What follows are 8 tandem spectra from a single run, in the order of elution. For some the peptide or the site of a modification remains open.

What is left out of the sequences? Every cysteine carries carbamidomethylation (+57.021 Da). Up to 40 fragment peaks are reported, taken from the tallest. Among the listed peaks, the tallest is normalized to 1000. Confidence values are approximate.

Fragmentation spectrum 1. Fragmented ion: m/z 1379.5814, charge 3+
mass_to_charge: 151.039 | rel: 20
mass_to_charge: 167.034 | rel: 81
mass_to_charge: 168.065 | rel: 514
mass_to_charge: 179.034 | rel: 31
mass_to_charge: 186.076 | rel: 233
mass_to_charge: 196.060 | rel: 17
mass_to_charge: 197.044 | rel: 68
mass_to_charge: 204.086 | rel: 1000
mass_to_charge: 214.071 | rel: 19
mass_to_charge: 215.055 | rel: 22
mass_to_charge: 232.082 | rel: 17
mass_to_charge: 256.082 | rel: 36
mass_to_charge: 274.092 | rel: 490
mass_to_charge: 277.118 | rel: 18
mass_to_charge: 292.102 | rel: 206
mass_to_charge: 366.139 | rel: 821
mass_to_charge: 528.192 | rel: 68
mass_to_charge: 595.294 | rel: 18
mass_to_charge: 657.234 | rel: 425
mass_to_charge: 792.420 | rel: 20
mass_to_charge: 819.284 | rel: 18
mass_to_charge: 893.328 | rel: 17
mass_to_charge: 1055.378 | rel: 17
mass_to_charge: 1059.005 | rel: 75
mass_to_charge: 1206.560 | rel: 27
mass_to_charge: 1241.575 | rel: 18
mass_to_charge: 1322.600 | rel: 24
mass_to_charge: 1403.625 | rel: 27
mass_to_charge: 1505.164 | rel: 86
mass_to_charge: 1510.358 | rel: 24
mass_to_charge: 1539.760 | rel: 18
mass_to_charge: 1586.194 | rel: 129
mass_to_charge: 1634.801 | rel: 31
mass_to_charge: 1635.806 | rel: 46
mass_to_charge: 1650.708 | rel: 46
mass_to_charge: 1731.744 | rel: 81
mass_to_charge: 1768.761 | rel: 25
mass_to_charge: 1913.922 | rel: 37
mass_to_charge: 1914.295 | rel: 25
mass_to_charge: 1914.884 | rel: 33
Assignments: nothing assigned
Interpretation: unknown

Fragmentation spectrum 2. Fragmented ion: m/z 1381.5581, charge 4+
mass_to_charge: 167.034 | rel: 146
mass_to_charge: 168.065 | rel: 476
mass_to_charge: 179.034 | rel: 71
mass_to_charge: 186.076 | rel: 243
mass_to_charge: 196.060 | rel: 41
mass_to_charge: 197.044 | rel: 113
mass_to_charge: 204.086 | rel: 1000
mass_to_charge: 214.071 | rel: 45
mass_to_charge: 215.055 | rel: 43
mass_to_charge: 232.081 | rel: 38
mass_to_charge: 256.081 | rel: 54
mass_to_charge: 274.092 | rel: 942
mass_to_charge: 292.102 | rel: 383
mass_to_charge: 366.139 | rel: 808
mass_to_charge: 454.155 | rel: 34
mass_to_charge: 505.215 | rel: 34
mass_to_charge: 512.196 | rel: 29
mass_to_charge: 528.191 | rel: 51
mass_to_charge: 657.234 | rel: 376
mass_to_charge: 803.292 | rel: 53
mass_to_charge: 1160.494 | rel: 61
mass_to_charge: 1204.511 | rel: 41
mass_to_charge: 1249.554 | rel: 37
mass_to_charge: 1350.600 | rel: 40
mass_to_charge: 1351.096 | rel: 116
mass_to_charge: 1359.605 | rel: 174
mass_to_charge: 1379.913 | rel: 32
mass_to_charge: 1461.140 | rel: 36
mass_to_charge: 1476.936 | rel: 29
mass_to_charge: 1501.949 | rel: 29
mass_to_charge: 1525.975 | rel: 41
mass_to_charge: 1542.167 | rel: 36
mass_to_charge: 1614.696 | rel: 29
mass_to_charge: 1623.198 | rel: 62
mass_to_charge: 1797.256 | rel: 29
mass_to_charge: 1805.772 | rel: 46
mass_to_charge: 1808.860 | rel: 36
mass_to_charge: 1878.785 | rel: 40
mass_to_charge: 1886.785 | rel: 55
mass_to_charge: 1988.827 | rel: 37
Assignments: nothing assigned
Interpretation: no reliable match

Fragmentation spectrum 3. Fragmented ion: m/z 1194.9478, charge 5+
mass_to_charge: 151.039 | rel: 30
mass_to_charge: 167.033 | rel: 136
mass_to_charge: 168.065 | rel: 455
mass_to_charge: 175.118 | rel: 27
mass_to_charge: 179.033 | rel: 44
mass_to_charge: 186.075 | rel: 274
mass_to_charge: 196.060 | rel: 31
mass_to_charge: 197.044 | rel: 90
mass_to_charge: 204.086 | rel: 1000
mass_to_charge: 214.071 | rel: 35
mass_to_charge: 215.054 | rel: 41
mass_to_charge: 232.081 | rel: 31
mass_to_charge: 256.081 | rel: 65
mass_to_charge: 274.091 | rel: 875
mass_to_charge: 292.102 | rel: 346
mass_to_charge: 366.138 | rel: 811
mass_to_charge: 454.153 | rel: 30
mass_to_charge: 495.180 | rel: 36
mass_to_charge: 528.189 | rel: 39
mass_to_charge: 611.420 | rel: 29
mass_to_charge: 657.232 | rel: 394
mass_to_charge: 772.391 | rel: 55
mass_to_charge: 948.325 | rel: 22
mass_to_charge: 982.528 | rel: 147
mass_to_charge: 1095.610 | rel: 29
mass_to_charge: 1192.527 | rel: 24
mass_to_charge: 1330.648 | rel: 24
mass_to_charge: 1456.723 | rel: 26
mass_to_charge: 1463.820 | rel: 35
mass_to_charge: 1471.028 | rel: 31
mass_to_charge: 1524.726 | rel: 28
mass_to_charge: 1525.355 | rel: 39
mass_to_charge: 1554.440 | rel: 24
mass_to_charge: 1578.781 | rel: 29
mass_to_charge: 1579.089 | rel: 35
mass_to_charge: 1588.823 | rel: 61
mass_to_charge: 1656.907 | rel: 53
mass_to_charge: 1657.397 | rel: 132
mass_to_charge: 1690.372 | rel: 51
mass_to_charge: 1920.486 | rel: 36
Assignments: nothing assigned
Interpretation: unassigned

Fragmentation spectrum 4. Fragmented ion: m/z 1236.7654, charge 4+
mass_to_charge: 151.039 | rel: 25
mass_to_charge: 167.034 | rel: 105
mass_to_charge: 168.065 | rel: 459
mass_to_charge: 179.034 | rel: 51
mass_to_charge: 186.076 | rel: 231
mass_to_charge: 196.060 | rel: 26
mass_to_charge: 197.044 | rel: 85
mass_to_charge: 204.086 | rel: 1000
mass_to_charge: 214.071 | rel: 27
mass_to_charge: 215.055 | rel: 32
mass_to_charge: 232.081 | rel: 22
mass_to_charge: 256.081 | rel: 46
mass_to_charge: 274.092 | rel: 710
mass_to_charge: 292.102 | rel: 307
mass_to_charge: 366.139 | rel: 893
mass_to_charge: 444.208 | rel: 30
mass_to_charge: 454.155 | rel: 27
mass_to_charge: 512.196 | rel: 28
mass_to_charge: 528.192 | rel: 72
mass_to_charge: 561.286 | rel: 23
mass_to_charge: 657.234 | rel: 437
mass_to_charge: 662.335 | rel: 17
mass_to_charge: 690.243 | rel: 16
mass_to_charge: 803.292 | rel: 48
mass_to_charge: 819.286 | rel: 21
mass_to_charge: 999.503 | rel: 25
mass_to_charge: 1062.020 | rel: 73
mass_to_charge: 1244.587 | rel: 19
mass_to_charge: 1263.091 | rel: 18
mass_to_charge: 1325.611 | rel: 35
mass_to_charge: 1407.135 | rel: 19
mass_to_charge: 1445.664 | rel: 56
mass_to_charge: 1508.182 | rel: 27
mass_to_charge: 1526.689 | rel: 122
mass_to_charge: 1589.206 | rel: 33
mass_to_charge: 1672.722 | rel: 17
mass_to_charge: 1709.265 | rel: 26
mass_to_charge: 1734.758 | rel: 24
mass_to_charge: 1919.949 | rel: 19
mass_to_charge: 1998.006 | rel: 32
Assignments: nothing assigned
Interpretation: unknown

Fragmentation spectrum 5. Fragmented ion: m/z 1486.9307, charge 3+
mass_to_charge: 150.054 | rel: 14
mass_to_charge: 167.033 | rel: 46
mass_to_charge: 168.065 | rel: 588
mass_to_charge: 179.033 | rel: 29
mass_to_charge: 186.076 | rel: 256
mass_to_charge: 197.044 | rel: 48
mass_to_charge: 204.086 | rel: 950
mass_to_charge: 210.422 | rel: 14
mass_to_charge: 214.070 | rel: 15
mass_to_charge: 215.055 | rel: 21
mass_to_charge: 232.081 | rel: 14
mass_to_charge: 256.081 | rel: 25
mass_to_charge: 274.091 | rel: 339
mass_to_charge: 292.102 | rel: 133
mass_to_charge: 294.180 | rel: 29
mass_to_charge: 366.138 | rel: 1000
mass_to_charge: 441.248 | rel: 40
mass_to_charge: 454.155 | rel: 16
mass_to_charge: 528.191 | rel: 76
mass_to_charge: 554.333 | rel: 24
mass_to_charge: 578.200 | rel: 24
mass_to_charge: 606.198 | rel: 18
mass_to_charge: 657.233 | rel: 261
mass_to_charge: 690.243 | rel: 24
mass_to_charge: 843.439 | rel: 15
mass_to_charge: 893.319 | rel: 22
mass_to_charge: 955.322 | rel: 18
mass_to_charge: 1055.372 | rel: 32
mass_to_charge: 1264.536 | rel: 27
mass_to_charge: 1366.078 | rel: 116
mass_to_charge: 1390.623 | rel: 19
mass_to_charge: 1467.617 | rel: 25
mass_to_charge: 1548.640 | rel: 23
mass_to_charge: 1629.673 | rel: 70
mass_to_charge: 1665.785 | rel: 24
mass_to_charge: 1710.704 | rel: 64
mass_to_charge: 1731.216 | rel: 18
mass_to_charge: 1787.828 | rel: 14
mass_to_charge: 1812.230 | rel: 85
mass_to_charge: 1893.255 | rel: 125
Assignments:
| m/z | ion |
|---|---|
| 168.065 | ox HexNAc-2H2O |
| 186.076 | ox HexNAc-H2O |
| 204.086 | ox HexNAc |
| 294.180 | y2 |
| 366.138 | ox HexHexNAc |
| 441.248 | y3 |
| 528.191 | ox Hex2HexNAc |
| 554.333 | y4 |
| 578.200 | a5 |
| 606.198 | b5 |
| 843.439 | y7 |
| 955.322 | b8 |
| 1264.536 | Y0^2 |
| 1366.078 | Y1^2 |
| 1467.617 | Y2^2 |
| 1548.640 | Y3^2 |
| 1629.673 | Y4^2 |
| 1710.704 | Y5^2 |
Interpretation: CSDGWSFDATTLDDNGTMLFFK plus an N-glycan near 1931 Da; its composition is open [fairly high]

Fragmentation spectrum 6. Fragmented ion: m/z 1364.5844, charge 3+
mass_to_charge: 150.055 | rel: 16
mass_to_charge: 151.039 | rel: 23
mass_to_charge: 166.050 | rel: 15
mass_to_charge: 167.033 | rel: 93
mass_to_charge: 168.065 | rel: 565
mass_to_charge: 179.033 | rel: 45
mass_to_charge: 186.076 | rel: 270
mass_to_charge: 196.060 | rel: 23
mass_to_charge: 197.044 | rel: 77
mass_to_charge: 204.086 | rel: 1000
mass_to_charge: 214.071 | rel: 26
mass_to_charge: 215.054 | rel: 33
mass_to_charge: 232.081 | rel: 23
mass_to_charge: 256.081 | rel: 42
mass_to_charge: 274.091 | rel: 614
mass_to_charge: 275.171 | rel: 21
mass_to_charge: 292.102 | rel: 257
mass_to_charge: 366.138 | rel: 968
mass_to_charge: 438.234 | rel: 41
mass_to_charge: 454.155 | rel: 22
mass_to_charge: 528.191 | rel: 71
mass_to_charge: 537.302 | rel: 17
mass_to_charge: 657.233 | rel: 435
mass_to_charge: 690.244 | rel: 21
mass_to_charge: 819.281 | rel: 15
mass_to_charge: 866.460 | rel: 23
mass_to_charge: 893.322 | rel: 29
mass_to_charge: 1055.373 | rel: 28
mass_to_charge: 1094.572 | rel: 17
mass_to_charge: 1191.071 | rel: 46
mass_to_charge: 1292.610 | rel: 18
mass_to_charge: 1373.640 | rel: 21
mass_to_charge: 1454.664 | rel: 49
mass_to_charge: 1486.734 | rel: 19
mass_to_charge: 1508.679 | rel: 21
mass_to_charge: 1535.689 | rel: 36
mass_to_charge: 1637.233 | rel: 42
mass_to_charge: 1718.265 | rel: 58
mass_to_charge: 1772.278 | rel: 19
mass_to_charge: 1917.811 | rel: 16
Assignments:
| m/z | ion |
|---|---|
| 168.065 | ox HexNAc-2H2O |
| 186.076 | ox HexNAc-H2O |
| 204.086 | ox HexNAc |
| 274.091 | ox NeuAc-H2O |
| 275.171 | y3 |
| 292.102 | ox NeuAc |
| 366.138 | ox HexHexNAc |
| 438.234 | y4 |
| 528.191 | ox Hex2HexNAc |
| 537.302 | y5 |
| 657.233 | ox HexHexNAcNeuAc |
| 866.460 | y8 |
| 1094.572 | y10 |
| 1191.071 | Y1^2 |
| 1292.610 | Y2^2 |
| 1373.640 | Y3^2 |
| 1454.664 | Y4^2 |
| 1486.734 | y13 |
| 1535.689 | Y5^2 |
Interpretation: SLTFN[Glycan:HexNAc4Hex5NeuAc1]ETYQDISELVYGAK [fairly high]
Modifications: an N-glycan of composition HexNAc4Hex5NeuAc1 on N5; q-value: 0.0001; Residues the ladder does not order: S1-E6, T7-Q9, D10-I11, S12-L14, G17-K19

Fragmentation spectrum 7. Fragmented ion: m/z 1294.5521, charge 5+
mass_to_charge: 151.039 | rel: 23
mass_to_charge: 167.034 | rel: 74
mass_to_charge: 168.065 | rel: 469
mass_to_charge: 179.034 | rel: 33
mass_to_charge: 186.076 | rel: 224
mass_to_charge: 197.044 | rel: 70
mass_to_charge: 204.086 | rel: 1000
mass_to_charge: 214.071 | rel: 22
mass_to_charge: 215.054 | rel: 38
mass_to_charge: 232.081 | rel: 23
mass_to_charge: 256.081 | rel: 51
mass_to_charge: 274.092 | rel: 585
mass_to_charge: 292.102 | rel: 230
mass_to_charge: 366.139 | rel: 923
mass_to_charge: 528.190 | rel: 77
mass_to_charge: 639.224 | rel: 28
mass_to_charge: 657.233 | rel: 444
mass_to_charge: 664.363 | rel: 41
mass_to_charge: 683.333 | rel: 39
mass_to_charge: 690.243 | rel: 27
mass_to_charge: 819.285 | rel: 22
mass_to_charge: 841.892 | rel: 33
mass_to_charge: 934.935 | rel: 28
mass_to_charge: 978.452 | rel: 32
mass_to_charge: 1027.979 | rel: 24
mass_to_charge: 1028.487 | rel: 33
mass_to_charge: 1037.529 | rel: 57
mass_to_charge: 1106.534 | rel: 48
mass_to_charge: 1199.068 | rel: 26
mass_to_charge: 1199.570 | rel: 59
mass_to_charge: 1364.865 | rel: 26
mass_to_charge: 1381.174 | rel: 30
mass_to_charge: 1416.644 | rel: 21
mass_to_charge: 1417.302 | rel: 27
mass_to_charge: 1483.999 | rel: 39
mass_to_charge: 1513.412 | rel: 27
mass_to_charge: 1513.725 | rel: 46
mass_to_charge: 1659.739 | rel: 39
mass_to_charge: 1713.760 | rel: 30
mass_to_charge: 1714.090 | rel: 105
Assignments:
| m/z | ion |
|---|---|
| 168.065 | ox HexNAc-2H2O |
| 186.076 | ox HexNAc-H2O |
| 204.086 | ox HexNAc |
| 274.092 | ox NeuAc-H2O |
| 292.102 | ox NeuAc |
| 366.139 | ox HexHexNAc |
| 528.190 | ox Hex2HexNAc |
| 657.233 | ox HexHexNAcNeuAc |
| 664.363 | y6 |
| 683.333 | b8 |
| 841.892 | y15^2 |
| 934.935 | y16^2 |
| 978.452 | y17^2 |
| 1027.979 | y18^2 |
| 1028.487 | y18^2 isotope |
| 1037.529 | y9 |
| 1199.068 | y21^2 |
| 1199.570 | y21^2 isotope |
| 1483.999 | Y1^3 |
| 1659.739 | Y4^3 |
| 1713.760 | Y5^3 |
| 1714.090 | Y5^3 isotope |
Interpretation: GDSGGPLVCMDANNVTYVWGVVSWGENCGKPEFPGVYTK carrying about 2222 Da of N-glycan of unsettled composition [fairly high]

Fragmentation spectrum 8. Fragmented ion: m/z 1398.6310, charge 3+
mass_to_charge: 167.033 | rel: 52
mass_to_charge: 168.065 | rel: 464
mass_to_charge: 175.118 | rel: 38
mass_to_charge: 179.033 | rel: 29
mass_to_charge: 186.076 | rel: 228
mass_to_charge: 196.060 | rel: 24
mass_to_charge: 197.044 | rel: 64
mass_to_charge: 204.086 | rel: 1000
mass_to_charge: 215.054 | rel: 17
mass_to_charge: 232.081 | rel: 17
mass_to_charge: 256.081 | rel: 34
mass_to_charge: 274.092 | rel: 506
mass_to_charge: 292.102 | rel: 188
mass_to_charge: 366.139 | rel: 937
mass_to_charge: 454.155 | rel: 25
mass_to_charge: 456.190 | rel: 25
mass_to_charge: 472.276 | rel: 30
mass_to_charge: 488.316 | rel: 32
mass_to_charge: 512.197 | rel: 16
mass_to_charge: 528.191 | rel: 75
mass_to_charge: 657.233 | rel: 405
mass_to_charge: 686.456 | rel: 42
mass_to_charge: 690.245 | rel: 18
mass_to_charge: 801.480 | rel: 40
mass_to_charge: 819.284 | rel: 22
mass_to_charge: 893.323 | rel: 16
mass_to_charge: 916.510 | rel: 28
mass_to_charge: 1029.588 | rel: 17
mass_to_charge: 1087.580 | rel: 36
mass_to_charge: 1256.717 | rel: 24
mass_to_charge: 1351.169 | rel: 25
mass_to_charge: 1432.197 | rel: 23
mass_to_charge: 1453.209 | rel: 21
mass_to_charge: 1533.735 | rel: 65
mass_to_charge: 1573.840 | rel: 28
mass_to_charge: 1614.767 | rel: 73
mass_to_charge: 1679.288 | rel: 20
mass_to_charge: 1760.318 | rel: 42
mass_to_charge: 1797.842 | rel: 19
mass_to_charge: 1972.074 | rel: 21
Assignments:
| m/z | ion |
|---|---|
| 168.065 | ox HexNAc-2H2O |
| 175.118 | y1 |
| 186.076 | ox HexNAc-H2O |
| 204.086 | ox HexNAc |
| 274.092 | ox NeuAc-H2O |
| 292.102 | ox NeuAc |
| 366.139 | ox HexHexNAc |
| 488.316 | y4 |
| 512.197 | ox HexHexNAcFuc |
| 528.191 | ox Hex2HexNAc |
| 657.233 | ox HexHexNAcNeuAc |
| 686.456 | y6 |
| 801.480 | y7 |
| 916.510 | y8 |
| 1029.588 | y9 |
| 1087.580 | Y1^2 |
| 1256.717 | y11 |
| 1351.169 | Y4^2 |
| 1432.197 | Y5^2 |
| 1573.840 | y14 |
Interpretation: AVN[Glycan:HexNAc4Hex6Fuc1NeuAc1]ITSENLIDDVVSLIR picked at isotope +1 [fairly high]
Modifications: an N-glycan of composition HexNAc4Hex6Fuc1NeuAc1 on N3; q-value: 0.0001; Residues the ladder does not order: A1-I4, T5-E7, N8-L9, S15-I17

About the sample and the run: The sample: material: plasma. Protein cleavage by trypsin. Peptide fragmentation: HCD.